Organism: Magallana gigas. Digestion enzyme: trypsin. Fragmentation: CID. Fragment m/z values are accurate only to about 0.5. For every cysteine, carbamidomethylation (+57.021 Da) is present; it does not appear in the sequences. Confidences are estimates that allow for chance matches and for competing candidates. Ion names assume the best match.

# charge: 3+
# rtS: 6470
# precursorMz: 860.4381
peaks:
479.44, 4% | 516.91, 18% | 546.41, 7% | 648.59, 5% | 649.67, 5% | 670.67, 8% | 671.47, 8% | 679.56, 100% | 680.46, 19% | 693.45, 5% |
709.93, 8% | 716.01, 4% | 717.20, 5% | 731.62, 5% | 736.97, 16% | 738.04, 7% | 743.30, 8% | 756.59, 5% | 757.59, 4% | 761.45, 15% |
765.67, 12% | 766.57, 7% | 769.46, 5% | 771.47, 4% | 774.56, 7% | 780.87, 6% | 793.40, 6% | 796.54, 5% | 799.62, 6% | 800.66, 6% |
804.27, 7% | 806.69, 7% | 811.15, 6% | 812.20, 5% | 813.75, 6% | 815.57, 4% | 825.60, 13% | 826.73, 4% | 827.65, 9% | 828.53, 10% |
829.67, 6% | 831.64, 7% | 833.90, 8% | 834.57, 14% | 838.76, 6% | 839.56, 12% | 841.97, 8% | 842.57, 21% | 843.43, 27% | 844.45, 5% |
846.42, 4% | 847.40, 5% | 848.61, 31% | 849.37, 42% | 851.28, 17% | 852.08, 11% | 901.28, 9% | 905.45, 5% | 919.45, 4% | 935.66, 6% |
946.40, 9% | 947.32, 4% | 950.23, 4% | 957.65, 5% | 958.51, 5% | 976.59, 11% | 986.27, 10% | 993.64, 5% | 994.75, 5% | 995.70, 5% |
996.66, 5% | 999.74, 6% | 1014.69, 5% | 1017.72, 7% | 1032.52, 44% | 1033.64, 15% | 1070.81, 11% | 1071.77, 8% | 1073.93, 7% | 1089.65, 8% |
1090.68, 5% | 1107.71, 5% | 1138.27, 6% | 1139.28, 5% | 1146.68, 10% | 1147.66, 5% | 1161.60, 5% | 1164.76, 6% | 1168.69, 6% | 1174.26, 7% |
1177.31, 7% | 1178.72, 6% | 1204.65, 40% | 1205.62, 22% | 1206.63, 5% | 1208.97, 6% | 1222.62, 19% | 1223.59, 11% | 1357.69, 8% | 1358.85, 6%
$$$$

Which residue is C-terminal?
Lysine, K.

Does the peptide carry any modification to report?
Yes. Mods: oxidation on M18.

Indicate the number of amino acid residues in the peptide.
Length: 23 residues.

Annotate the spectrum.
  516.91 y9²⁺
  546.41 y5
  679.56 y12²⁺
  693.45 y6
  736.97 y13²⁺
  761.45 b7-H2O
  793.40 y14²⁺
  848.61 y15-H2O²⁺ or b8-H2O
  849.37 b8-NH3
  901.28 y16²⁺
  976.59 b9-H2O
  1032.52 y9
  1033.64 y9 isotope
  1089.65 b10-H2O
  1090.68 b10-H2O isotope
  1107.71 b10
  1146.68 y10
  1147.66 y10 isotope
  1204.65 b11-H2O
  1205.62 b11-H2O isotope
  1222.62 b11
  1223.59 b11 isotope
  1357.69 y12
  1358.85 y12 isotope

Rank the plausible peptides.
EPPKVDLSQLDPNNPELM[Oxidation]LQASK
Confidence: firm
Also possible: none

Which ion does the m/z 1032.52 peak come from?
The m/z 1032.52 peak is y9, meaning the last 9 residues (PELMLQASK), charge 1+.

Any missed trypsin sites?
The missed-cleavage count is 1, with no cut after K4.

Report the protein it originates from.
LDLR chaperone MESD (A0A8W8P4T7), residues 69 to 91 (not unique: other genes encoding it, 3).